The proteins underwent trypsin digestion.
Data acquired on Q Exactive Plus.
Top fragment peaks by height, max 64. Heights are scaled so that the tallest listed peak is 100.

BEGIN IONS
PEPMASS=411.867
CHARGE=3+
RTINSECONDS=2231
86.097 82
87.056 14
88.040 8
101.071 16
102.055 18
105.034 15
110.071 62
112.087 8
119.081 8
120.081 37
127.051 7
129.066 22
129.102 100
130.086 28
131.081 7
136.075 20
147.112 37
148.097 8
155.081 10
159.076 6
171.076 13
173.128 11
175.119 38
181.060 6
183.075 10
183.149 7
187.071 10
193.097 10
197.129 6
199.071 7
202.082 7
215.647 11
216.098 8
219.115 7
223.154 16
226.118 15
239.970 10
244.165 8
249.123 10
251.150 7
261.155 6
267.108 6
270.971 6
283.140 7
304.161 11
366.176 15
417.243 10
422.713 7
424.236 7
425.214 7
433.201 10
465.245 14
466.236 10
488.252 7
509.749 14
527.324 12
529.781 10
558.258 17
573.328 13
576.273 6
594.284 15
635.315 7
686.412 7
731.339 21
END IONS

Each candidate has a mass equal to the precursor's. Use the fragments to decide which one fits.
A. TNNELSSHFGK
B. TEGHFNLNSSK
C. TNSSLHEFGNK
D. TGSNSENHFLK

C
Matched b and y ions per candidate: 3 for A, 1 for B, 11 for C and 2 for D.

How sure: 99%
Labelled peaks: immonium L/I (86.097) | immonium N (87.056) | immonium E (102.055) | immonium H (110.071) | immonium F (120.081) | y1-H2O (129.102) | y1-NH3 (130.086) | y2^2 (131.081) | y1 (147.112) | b2-NH3 (199.071) | NS internal (202.082) | b2 (216.098) | LH-CO internal (223.154) | LH internal (251.150) | y2 (261.155) | HE internal (267.108) | y6^2 (366.176) | y7^2 (422.713) | SSLH internal (425.214) | y4 (465.245) | y8^2 (466.236) | y9^2 (509.749) | y10-NH3^2 (558.258) | y5-H2O (576.273) | y5 (594.284) | y6 (731.339)